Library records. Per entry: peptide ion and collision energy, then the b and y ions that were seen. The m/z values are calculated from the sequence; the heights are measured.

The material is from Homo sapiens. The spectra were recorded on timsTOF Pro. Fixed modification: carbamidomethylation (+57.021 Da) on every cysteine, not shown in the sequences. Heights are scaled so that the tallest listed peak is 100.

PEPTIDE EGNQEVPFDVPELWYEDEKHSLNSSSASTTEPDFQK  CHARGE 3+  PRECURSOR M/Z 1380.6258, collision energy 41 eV
422.240 [51] y3
429.173 [62] b4
483.232 [84] y8^2+
558.215 [75] b5
634.320 [81] y5
657.284 [95] b6
901.405 [100] b8
1016.432 [17] b9
1046.993 [17] y19^2+
1384.623 [65] y13
1400.141 [89] y24^2+
1588.210 [17] b28^2+

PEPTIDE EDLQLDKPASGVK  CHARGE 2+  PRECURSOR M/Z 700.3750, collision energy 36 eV
245.077 [37] b2
246.181 [8] y2
303.203 [6] y3
358.161 [28] b3
390.235 [21] y4
461.272 [12] y5
486.219 [45] b4
558.325 [100] y6
599.304 [40] b5
686.420 [59] y7
714.330 [7] b6
801.446 [67] y8
842.425 [13] b7
914.531 [62] y9
939.478 [10] b8
1010.515 [7] b9
1042.589 [21] y10
1097.547 [4] b10
1154.569 [6] b11
1155.673 [5] y11
1253.637 [6] b12

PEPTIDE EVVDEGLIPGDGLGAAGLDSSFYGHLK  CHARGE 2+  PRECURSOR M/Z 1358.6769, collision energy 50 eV
397.256 [93] y3
443.214 [35] b4
454.277 [97] y4
572.256 [15] b5
617.341 [46] y5
629.278 [100] b6
742.362 [97] b7
851.441 [57] y7
855.446 [51] b8
938.473 [51] y8
1053.500 [60] y9
1124.547 [31] b11
1181.568 [33] b12
1351.674 [29] b14

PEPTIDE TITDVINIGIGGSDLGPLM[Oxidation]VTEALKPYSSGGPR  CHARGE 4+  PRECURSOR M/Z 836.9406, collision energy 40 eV
215.139 [11] b2
329.193 [14] y3
386.215 [27] y4
431.214 [100] b4
474.749 [43] y9^2+
530.282 [46] b5
531.291 [26] y10^2+
560.279 [40] y6
643.366 [30] b6
681.854 [25] y13^2+
723.342 [27] y7
731.388 [30] y14^2+
757.409 [43] b7
804.906 [22] y15^2+
820.395 [58] y8
870.493 [6] b8
909.975 [42] y17^2+
927.515 [22] b9
938.485 [56] y18^2+
948.490 [11] y9
995.027 [12] y19^2+
1040.599 [36] b10
1052.541 [45] y20^2+
1061.574 [27] y10
1096.057 [14] y21^2+
1097.620 [11] b11
1124.568 [37] y22^2+
1132.611 [14] y11
1153.078 [36] y23^2+
1209.620 [19] y24^2+
1238.131 [28] y25^2+
1261.654 [31] y12
1362.701 [12] y13
1508.781 [19] b30^2+
1608.805 [10] y15

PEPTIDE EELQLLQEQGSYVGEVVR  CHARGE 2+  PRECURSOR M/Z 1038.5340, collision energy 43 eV
274.187 [41] y2
372.177 [41] b3
373.256 [27] y3
500.235 [34] b4
502.298 [34] y4
559.320 [100] y5
613.319 [39] b5
658.388 [18] y6
726.403 [24] b6
821.452 [29] y7
854.462 [39] b7
908.484 [14] y8
965.505 [37] y9
983.504 [17] b8
1093.564 [26] y10
1111.563 [30] b9
1168.584 [16] b10
1222.606 [33] y11
1255.616 [30] b11
1350.665 [6] y12
1517.748 [21] b13
1576.833 [8] y14

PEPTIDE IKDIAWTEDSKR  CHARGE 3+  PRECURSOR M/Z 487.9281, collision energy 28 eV
242.186 [15] b2
303.214 [17] y2
357.213 [41] b3
368.185 [41] y6^2+
390.246 [29] y3
414.734 [17] b7^2+
461.225 [24] y7^2+
470.297 [15] b4
496.743 [43] y8^2+
505.273 [70] y4
541.334 [17] b5
553.285 [22] y9^2+
610.799 [16] y10^2+
634.315 [100] y5
674.846 [31] y11^2+
727.414 [7] b6
735.363 [83] y6
828.461 [10] b7
921.442 [40] y7
992.480 [17] y8
1105.564 [21] y9
1220.591 [11] y10

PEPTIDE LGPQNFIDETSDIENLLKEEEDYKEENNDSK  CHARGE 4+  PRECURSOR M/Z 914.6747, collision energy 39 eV
396.224 [37] b4
510.267 [23] b5
563.754 [56] y9^2+
577.258 [25] y5
657.336 [6] b6
706.300 [24] y6
750.310 [30] y12^2+
770.420 [32] b7
835.343 [26] y7
878.879 [35] y14^2+
885.446 [14] b8
935.421 [36] y15^2+
963.438 [100] y8
1014.489 [22] b9
1048.985 [21] y17^2+
1113.506 [31] y18^2+
1227.561 [17] y20^2+
1265.595 [31] b22^2+
1271.077 [38] y21^2+
1321.601 [29] y22^2+
1347.127 [21] b23^2+
1386.123 [13] y23^2+
1573.712 [15] y26^2+

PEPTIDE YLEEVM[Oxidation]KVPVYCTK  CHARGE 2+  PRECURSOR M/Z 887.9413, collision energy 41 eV
248.160 [52] y2
277.155 [69] b2
406.197 [37] b3
408.191 [100] y3
535.240 [47] b4
571.254 [59] y4
634.308 [78] b5
767.376 [26] y6
781.344 [72] b6
1008.507 [24] b8
1141.574 [10] y9
1240.643 [10] y10

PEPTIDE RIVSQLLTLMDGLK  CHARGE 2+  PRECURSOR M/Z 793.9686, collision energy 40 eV
260.197 [92] y2
317.218 [100] y3
369.261 [52] b3
432.245 [87] y4
456.293 [79] b4
563.286 [59] y5
584.352 [59] b5
676.370 [53] y6
697.436 [89] b6
777.417 [40] y7
810.520 [95] b7
890.502 [37] y8
911.567 [36] b8
1003.586 [20] y9
1024.651 [76] b9
1155.692 [33] b10
1270.719 [38] b11
1317.745 [28] y12
1327.740 [24] b12
1430.829 [63] y13
1440.824 [11] b13

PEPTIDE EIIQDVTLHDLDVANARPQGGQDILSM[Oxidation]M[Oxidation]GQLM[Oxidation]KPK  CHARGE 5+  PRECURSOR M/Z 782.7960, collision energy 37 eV
243.134 [47] b2
244.166 [36] y2
372.261 [26] y3
482.751 [40] y8^2+
484.277 [63] b4
556.269 [36] y9^2+
599.304 [44] b5
599.785 [57] y10^2+
632.380 [44] y5
656.327 [56] y11^2+
746.388 [20] b13^2+
760.439 [25] y6
770.383 [51] y13^2+
781.907 [100] b14^2+
817.460 [35] y7
874.447 [63] b16^2+
891.433 [39] y16^2+
952.497 [44] b17^2+
955.463 [39] y17^2+
964.495 [31] y8
1001.024 [37] b18^2+
1003.989 [43] y18^2+
1065.053 [46] b19^2+
1093.564 [19] b20^2+
1111.531 [40] y9
1117.558 [40] y20^2+
1122.074 [15] b21^2+
1198.563 [21] y10
1373.688 [7] y25^2+